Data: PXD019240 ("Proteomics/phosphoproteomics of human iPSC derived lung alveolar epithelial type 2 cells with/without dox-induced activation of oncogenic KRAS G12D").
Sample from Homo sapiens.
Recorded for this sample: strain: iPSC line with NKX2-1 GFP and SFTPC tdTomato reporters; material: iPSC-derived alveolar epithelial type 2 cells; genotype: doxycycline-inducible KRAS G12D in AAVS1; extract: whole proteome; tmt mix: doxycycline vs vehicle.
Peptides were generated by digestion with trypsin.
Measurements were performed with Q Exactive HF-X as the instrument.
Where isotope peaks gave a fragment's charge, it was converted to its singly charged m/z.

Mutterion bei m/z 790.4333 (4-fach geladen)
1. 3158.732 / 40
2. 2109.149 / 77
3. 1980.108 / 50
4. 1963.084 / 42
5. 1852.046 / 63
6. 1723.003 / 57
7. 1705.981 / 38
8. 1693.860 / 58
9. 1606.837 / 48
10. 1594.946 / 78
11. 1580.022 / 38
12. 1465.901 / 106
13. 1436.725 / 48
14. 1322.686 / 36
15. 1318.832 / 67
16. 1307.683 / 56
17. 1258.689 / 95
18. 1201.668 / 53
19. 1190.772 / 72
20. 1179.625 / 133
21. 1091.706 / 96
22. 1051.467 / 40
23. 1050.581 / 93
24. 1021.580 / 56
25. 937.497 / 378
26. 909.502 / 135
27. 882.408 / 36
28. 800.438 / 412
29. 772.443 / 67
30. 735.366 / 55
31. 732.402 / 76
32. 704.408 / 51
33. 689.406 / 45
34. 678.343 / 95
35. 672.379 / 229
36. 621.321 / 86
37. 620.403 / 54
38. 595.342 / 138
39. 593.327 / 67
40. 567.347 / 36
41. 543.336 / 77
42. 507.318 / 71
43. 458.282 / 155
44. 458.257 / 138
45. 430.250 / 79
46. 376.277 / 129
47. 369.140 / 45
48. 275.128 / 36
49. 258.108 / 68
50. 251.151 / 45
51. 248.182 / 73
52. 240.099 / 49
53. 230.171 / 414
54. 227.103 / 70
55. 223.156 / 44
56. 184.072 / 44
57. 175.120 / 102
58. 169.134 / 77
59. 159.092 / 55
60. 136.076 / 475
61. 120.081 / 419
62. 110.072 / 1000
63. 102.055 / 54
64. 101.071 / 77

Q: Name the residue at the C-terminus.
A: The residue is lysine (K).

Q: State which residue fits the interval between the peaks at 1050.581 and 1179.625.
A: Here the gap is 129.044, a match for glutamate (E) with its residue mass of 129.043.

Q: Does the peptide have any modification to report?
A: Yes: a TMT 6/10/11-plex tag on the N-terminus, a TMT 6/10/11-plex tag on K17 and a TMT 6/10/11-plex tag on K20.

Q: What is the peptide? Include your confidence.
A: [TMT6plex]-AELEQHLEQEQEFQVNK[TMT6plex]LMK[TMT6plex]
How sure: high, 99%

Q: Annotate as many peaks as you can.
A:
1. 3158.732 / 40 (p)
2. 2109.149 / 77 (y13)
3. 1980.108 / 50 (y12)
4. 1963.084 / 42 (y12-NH3)
5. 1852.046 / 63 (y11)
6. 1723.003 / 57 (y10)
7. 1705.981 / 38 (y10-NH3)
8. 1693.860 / 58 (none)
9. 1606.837 / 48 (none)
10. 1594.946 / 78 (y9)
11. 1580.022 / 38 (none)
12. 1465.901 / 106 (y8)
13. 1436.725 / 48 (b10)
14. 1322.686 / 36 (none)
15. 1318.832 / 67 (y7)
16. 1307.683 / 56 (b9)
17. 1258.689 / 95 (none)
18. 1201.668 / 53 (none)
19. 1190.772 / 72 (y6)
20. 1179.625 / 133 (b8)
21. 1091.706 / 96 (y5)
22. 1051.467 / 40 (none)
23. 1050.581 / 93 (b7)
24. 1021.580 / 56 (none)
25. 937.497 / 378 (b6)
26. 909.502 / 135 (a6)
27. 882.408 / 36 (none)
28. 800.438 / 412 (b5)
29. 772.443 / 67 (a5)
30. 735.366 / 55 (none)
31. 732.402 / 76 (none)
32. 704.408 / 51 (none)
33. 689.406 / 45 (none)
34. 678.343 / 95 (none)
35. 672.379 / 229 (b4)
36. 621.321 / 86 (none)
37. 620.403 / 54 (y3)
38. 595.342 / 138 (none)
39. 593.327 / 67 (none)
40. 567.347 / 36 (none)
41. 543.336 / 77 (b3)
42. 507.318 / 71 (y2)
43. 458.282 / 155 (none)
44. 458.257 / 138 (none)
45. 430.250 / 79 (b2)
46. 376.277 / 129 (y1)
47. 369.140 / 45 (none)
48. 275.128 / 36 (none)
49. 258.108 / 68 (internal EQ)
50. 251.151 / 45 (internal HL)
51. 248.182 / 73 (none)
52. 240.099 / 49 (internal EQ-H2O)
53. 230.171 / 414 (cleaved tag)
54. 227.103 / 70 (none)
55. 223.156 / 44 (internal HL-CO)
56. 184.072 / 44 (none)
57. 175.120 / 102 (none)
58. 169.134 / 77 (none)
59. 159.092 / 55 (none)
60. 136.076 / 475 (none)
61. 120.081 / 419 (imm F)
62. 110.072 / 1000 (imm H)
63. 102.055 / 54 (imm E)
64. 101.071 / 77 (imm Q)